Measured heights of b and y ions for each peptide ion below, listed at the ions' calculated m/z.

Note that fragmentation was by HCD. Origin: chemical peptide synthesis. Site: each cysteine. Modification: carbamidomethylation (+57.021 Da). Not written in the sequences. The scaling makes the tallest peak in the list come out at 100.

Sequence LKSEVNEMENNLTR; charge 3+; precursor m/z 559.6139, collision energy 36
175.119	29	y1
242.186	11	b2
276.167	34	y2
329.218	3	b3
336.190	2	b6²⁺
389.251	27	y3
400.711	4	b7²⁺
458.261	6	b4
503.294	30	y4
557.329	9	b5
617.337	85	y5
671.372	13	b6
701.338	1	b12²⁺
746.379	100	y6
800.415	24	b7
877.420	35	y7
931.455	4	b8
1006.462	8	y8
1120.505	3	y9

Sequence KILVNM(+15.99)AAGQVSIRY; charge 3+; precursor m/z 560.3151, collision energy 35
182.081	27	y1
242.186	7	b2
269.653	3	y4²⁺
284.694	6	b5²⁺
338.182	13	y2
355.270	12	b3
358.212	66	b6²⁺
393.731	10	b7²⁺
429.249	4	b8²⁺
451.266	12	y3
454.339	14	b4
457.760	1	b9²⁺
538.298	100	y4
568.382	36	b5
637.367	67	y5
715.417	21	b6
765.425	17	y6
786.454	21	b7
822.447	85	y7
857.491	8	b8
893.484	30	y8
914.513	5	b9
964.521	10	y9
1042.571	6	b10

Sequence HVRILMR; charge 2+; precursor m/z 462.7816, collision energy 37
175.119	100	y1
237.135	33	b2
306.159	6	y2
310.206	9	b5²⁺
344.718	8	y5²⁺
375.726	6	b6²⁺
393.236	12	b3
394.252	21	y6²⁺
419.243	5	y3
506.320	6	b4
532.328	27	y4
619.404	22	b5
750.444	14	b6

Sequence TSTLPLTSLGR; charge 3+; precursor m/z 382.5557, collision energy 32
175.119	78	y1
189.087	100	b2
232.140	65	y2
345.224	60	y3
432.257	51	y4
533.304	31	y5
743.441	13	y7

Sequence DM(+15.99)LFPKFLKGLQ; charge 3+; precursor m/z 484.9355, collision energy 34
147.076	62	y1
260.160	7	y2
263.070	52	b2
317.182	5	y3
353.218	6	y6²⁺
376.154	20	b3
417.266	17	y7²⁺
445.277	33	y4
465.792	100	y8²⁺
523.222	6	b4
539.326	39	y9²⁺
558.361	31	y5
595.868	17	y10²⁺
597.323	2	b10²⁺
620.275	1	b5
669.386	34	y11²⁺
705.429	46	y6
833.524	12	y7
930.577	32	y8
1008.522	1	b8
1077.646	3	y9

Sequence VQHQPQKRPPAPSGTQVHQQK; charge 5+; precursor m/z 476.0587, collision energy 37
147.113	30	y1
228.134	24	b2
270.648	24	y4²⁺
275.171	17	y2
320.182	6	y5²⁺
365.193	64	b3
367.209	7	b9³⁺
370.528	10	y10³⁺
384.212	4	y6²⁺
403.230	29	y3
423.239	4	b11³⁺
434.735	12	y7²⁺
458.909	6	y13³⁺
463.246	13	y8²⁺
493.252	36	b4
501.783	4	b8²⁺
537.290	10	b15³⁺
540.289	100	y4
555.289	29	y10²⁺
628.678	8	y17³⁺
634.355	21	b11²⁺
639.357	47	y5
687.860	8	y13²⁺
754.908	6	b14²⁺
767.416	17	y6
805.432	10	b15²⁺
829.958	7	y15²⁺
868.464	8	y7
869.461	10	b16²⁺
893.987	4	y16²⁺
925.485	16	y8
1012.517	21	y9
1099.612	4	b9
1109.570	5	y10

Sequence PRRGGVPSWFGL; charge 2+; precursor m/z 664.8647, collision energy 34
132.102	33	y1
189.123	47	y2
254.161	19	b2
312.190	7	b6²⁺
336.192	37	y3
360.717	13	b7²⁺
404.233	42	b8²⁺
410.262	12	b3
497.272	96	b9²⁺
522.271	8	y4
524.305	5	b5
570.807	69	b10²⁺
599.317	100	b11²⁺
616.338	13	y11²⁺
623.374	24	b6
706.356	34	y6
805.424	15	y7
807.458	7	b8
993.538	17	b9
1075.568	11	y10

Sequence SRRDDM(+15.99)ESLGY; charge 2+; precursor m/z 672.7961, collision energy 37
182.081	44	y1
239.103	45	y2
244.140	14	b2
315.651	100	b5²⁺
352.187	6	y3
389.169	2	b6²⁺
400.242	11	b3
439.219	2	y4
453.690	13	b7²⁺
497.206	11	b8²⁺
515.268	9	b4
553.748	2	b9²⁺
568.261	2	y5
582.259	7	b10²⁺
630.295	24	b5

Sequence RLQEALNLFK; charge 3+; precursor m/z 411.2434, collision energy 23
147.113	20	y1
199.629	8	b3²⁺
264.150	21	b4²⁺
270.192	30	b2
294.181	22	y2
299.669	8	b5²⁺
398.251	44	b3
407.265	13	y3
521.308	83	y4
527.294	100	b4
598.331	74	b5
634.392	81	y5
705.429	28	y6
711.415	9	b6
834.472	18	y7